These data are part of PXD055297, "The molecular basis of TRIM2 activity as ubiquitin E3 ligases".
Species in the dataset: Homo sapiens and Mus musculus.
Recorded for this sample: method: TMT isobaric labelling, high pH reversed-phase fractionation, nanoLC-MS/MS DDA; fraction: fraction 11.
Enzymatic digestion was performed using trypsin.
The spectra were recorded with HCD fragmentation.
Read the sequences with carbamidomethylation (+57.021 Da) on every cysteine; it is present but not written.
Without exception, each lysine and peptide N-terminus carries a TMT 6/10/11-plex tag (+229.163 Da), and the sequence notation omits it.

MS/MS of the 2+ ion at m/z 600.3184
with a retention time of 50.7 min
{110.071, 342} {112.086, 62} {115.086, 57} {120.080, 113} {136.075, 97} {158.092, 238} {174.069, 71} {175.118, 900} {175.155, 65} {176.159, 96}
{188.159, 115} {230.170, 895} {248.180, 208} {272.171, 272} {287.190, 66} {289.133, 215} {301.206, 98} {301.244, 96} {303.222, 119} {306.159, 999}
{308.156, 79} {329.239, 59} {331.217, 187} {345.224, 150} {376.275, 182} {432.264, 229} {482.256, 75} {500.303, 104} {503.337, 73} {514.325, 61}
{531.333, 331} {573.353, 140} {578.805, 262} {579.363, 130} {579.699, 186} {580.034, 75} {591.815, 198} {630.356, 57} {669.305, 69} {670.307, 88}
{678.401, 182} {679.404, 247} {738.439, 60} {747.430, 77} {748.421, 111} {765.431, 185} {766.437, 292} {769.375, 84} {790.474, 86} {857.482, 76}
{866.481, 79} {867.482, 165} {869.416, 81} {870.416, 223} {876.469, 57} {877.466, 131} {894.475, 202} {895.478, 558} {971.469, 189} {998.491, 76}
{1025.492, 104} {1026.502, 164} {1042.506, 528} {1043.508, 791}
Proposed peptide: TTVFSEMR
Reliability: firm
Modifications: only the fixed ones
Elemental formula: C49[13C]4H87N12[15N]O16S
Precursor mass error: +0.3 ppm
Cleavages seen: 7 of 7
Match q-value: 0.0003
Labelled peaks:
{110.071, 342}[?] {112.086, 62}[imm. R-NH3] {115.086, 57}[?] {120.080, 113}[imm. F] {136.075, 97}[?] {158.092, 238}[y1-NH3+] {174.069, 71}[?] {175.118, 900}[y1+] {175.155, 65}[?] {176.159, 96}[?]
{188.159, 115}[?] {230.170, 895}[tag ion] {248.180, 208}[?] {272.171, 272}[?] {287.190, 66}[?] {289.133, 215}[y2-NH3+] {301.206, 98}[?] {301.244, 96}[?] {303.222, 119}[a1+] {306.159, 999}[y2+]
{308.156, 79}[?] {329.239, 59}[?] {331.217, 187}[b1+] {345.224, 150}[?] {376.275, 182}[?] {432.264, 229}[b2+] {482.256, 75}[?] {500.303, 104}[?] {503.337, 73}[a3+] {514.325, 61}[?]
{531.333, 331}[b3+] {573.353, 140}[?] {578.805, 262}[?] {579.363, 130}[?] {579.699, 186}[?] {580.034, 75}[?] {591.815, 198}[?] {630.356, 57}[?] {669.305, 69}[y5+] {670.307, 88}[?]
{678.401, 182}[b4+] {679.404, 247}[?] {738.439, 60}[?] {747.430, 77}[?] {748.421, 111}[?] {765.431, 185}[b5+] {766.437, 292}[?] {769.375, 84}[?] {790.474, 86}[?] {857.482, 76}[?]
{866.481, 79}[a6+] {867.482, 165}[?] {869.416, 81}[y7+] {870.416, 223}[?] {876.469, 57}[b6-H2O+] {877.466, 131}[?] {894.475, 202}[b6+] {895.478, 558}[?] {971.469, 189}[?] {998.491, 76}[?]
{1025.492, 104}[?] {1026.502, 164}[?] {1042.506, 528}[?] {1043.508, 791}[?]